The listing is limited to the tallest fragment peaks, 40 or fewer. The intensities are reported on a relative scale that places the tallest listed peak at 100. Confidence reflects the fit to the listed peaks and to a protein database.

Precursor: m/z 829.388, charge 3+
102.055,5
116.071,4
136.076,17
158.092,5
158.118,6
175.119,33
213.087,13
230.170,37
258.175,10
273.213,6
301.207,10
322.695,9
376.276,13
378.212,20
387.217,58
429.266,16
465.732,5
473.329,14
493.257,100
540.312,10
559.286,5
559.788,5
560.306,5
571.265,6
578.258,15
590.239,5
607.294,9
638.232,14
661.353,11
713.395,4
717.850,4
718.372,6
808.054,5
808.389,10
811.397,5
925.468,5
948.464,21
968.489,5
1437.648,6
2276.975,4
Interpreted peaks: y8^2 at 493.257; y6^2 at 387.217; tag ion at 230.170; y1 at 175.119; b7 at 948.464; y6-H2O^2 at 378.212; imm(Y) at 136.076; b2 at 429.266; internal DP at 213.087; b4 at 661.353; y4^2 at 258.175; b1 at 301.207; p-CH4SO^3 iso1 at 808.389; y5^2 at 322.695; a1 at 273.213; b11-CH4SO at 1437.648; b5 at 718.372; b3 at 560.306; p-CH4SO^3 at 808.054; imm(E) at 102.055; y1-NH3 at 158.092
Possible identities:
1. [+229.1629]-AQMTGTEYM[+15.9949]QDPDEEALRR - confident
PTMs: a TMT 6/10/11-plex tag on the N-terminus and oxidation on M9; Elemental formula: C99[13C]4H165N28[15N]O38S2; Protein: LIM domain-binding protein 3 (Ldb3, Q9JKS4); Location: 276-294; Protein's organism: Mus musculus; Neutral mass: 2485.142 Da; Termini: one end was not made by the enzyme

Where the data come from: Taxonomy: Mus musculus. Recorded for this sample: strain: C57BL/6 background; material: tibialis anterior muscle; health: mixed: healthy and Duchenne muscular dystrophy models; time: 16 weeks of age; multiplexed genotypes: wild type, mdx, mdx52 (3 mice each); fraction: IEF fraction 28. The digesting enzyme was trypsin. Instrument and fragmentation method: Q Exactive, HCD.